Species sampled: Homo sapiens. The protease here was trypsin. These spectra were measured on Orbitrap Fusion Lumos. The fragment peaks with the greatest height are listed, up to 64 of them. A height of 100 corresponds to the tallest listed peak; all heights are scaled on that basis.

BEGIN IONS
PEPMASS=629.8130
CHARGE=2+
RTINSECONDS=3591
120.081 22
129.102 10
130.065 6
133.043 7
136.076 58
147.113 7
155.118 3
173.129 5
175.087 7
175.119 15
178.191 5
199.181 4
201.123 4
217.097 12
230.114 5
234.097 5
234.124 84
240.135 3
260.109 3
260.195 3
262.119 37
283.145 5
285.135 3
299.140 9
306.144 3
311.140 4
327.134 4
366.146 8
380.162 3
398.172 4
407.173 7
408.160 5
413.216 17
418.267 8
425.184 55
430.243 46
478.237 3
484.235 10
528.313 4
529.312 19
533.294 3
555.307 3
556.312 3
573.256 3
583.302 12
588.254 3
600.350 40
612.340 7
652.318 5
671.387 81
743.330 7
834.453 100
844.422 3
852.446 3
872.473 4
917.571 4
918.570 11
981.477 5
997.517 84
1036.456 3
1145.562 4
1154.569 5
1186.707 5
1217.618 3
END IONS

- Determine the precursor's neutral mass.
  The value is 1257.611 Da, the product of (m/z − 1.00728) and 2.

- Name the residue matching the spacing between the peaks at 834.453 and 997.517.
  The spacing comes out at 163.064. That corresponds to tyrosine (Y), residue mass 163.063.

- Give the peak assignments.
  y(1)+ +R: 175.119
y(4)+ +PSA: 430.243
y(5)+ +V: 529.312
y(6)+ +A: 600.350
y(7)+ +A: 671.387
y(8)+ +Y: 834.453
y(9)+ +Y: 997.517
b(2)+ +NF: 262.119
b(3)+ +Y: 425.184
b(4)+ +Y: 588.254
y(4)-NH3+: 413.216
b(3)-H2O+: 407.173
b(3)-NH3+: 408.160
a(2)+: 234.124
int. FY-CO: 283.145
int. YY-CO: 299.140
int. YAA: 306.144
int. FY: 311.140
int. YY: 327.134
int. YYA: 398.172
imm. F: 120.081
imm. Y: 136.076

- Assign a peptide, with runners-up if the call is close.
  #1 NFYYAAVPSAR (near certain)

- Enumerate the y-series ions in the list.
  y1, y4, y5, y6, y7, y8 and y9.

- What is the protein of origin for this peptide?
  Polypeptide N-acetylgalactosaminyltransferase 2 (GALNT2, Q10471), residues 394 to 404.

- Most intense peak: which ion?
  That peak, m/z 834.453, is y(8)+: the last 8 residues (YAAVPSAR), charge 1+.